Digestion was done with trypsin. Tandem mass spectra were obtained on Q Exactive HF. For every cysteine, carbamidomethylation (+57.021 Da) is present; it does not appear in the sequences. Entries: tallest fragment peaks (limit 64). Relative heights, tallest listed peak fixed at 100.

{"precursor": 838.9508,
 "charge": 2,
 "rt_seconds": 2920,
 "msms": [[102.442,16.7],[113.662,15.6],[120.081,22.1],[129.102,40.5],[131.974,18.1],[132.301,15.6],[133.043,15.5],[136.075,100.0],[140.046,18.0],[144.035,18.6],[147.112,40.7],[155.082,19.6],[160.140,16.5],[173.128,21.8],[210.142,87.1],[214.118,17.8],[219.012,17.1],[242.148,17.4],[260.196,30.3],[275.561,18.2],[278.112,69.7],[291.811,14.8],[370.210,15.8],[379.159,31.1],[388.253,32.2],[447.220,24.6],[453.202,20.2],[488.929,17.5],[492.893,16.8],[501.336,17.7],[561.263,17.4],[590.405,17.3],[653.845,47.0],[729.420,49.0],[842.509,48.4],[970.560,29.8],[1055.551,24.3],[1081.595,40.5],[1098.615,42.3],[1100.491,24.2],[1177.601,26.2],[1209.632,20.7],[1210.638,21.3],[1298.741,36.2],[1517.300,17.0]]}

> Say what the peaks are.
{"147.112": "y1 +K", "260.196": "y2 +I", "388.253": "y3 +Q", "501.336": "y4 +L", "729.420": "y6 +NN", "842.509": "y7 +I", "970.560": "y8 +Q", "1098.615": "y9 +Q", "1298.741": "y11 +SL", "278.112": "b2 +YN", "379.159": "b3 +T", "129.102": "y1-18", "1081.595": "y9-17", "561.263": "b5-18", "242.148": "int LQ", "136.075": "imm(Y)"}

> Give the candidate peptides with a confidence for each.
YNTSLQQINNLQIK (confidence 0.99)

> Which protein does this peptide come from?
Early endosome antigen 1-like (LOC116305142, A0A6P8IUA8, Actinia tenebrosa), residues 355 to 368.

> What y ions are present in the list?
y1, y2, y3, y4, y6, y7, y8, y9 and y11.

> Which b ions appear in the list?
b2 and b3.